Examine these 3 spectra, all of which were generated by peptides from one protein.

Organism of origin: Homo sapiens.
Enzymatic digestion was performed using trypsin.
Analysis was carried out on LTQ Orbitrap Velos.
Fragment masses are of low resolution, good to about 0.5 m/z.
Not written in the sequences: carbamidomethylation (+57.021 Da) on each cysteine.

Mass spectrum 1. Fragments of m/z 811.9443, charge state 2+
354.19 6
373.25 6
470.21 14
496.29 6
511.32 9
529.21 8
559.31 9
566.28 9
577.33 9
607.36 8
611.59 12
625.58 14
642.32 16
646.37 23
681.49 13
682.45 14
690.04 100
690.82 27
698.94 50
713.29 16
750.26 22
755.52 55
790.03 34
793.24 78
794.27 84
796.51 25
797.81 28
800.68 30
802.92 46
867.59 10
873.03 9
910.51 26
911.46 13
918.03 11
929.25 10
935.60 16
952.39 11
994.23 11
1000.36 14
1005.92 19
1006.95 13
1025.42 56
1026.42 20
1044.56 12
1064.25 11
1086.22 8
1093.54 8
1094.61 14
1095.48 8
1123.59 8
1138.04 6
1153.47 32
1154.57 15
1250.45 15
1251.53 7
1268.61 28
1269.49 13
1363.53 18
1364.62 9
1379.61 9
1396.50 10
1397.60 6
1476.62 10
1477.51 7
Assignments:
373.25,y3 +LLK
559.31,y4 +W
646.37,y5 +S
910.51,y7 +TY
1025.42,y8 +D
1153.47,y9 +K
577.33,y9^2+
1268.61,y10 +D
1396.50,y11 +Q
698.94,y11^2+
755.52,y12^2+ +L
470.21,b4
713.29,b6 +KD
1064.25,b9 +TYS
1250.45,b10 +W
1363.53,b11 +L
682.45,b11^2+
1476.62,b12 +L
1379.61,y11-NH3
690.04,y11-H2O^2+
802.92,p-H2O^2+
911.46,y7 iso1
1026.42,y8 iso1
1154.57,y9 iso1
1269.49,y10 iso1
1364.62,b11 iso1
1397.60,y11 iso1
1477.51,b12 iso1
Potential peptides:
* LLQDKDTYSWLLK (99%)

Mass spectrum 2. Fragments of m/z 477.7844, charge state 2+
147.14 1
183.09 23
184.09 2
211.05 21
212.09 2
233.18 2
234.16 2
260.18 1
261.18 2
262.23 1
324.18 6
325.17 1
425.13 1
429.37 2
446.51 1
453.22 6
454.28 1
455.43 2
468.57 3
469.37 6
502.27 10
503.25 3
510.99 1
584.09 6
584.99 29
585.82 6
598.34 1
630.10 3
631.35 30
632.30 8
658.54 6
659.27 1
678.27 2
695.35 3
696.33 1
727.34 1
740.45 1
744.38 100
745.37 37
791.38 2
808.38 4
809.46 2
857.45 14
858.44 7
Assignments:
260.18,y2 +IK
502.27,y4 +NQ
631.35,y5 +E
744.38,y6 +L
857.45,y7 +L
211.05,b2 +PL
324.18,b3 +L
453.22,b4 +E
695.35,b6 +NQ
808.38,b7 +I
183.09,a2
454.28,b4 iso1
503.25,y4 iso1
632.30,y5 iso1
696.33,b6 iso1
745.37,y6 iso1
809.46,b7 iso1
858.44,y7 iso1
Potential peptides:
* PLLENQIK (99%)

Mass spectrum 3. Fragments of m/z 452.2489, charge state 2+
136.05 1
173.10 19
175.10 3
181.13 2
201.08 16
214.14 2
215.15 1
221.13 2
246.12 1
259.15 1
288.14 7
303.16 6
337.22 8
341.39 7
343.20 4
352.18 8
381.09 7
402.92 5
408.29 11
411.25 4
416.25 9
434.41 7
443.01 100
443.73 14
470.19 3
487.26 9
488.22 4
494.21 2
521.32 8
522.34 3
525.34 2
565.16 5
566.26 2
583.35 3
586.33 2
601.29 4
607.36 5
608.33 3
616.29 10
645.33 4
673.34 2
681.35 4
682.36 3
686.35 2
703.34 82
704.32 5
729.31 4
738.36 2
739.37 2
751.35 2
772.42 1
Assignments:
175.10,y1 +R
303.16,y2 +Q
416.25,y3 +L
487.26,y4 +A
616.29,y5 +E
703.34,y6 +S
352.18,y6^2+
201.08,b2 +SL
288.14,b3 +S
488.22,b5 +EA
601.29,b6 +L
729.31,b7 +Q
686.35,y6-NH3
583.35,b6-H2O
173.10,a2
443.01,p-H2O^2+
704.32,y6 iso1
Potential peptides:
* SLSEALQR (99%)

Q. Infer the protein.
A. Interferon-induced GTP-binding protein Mx1 (MX1, P20591).

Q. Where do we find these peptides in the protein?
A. SLSEALQR (291-298), PLLENQIK (340-347), LLQDKDTYSWLLK (619-631).

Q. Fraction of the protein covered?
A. In residues: 29 of 662, or 4%.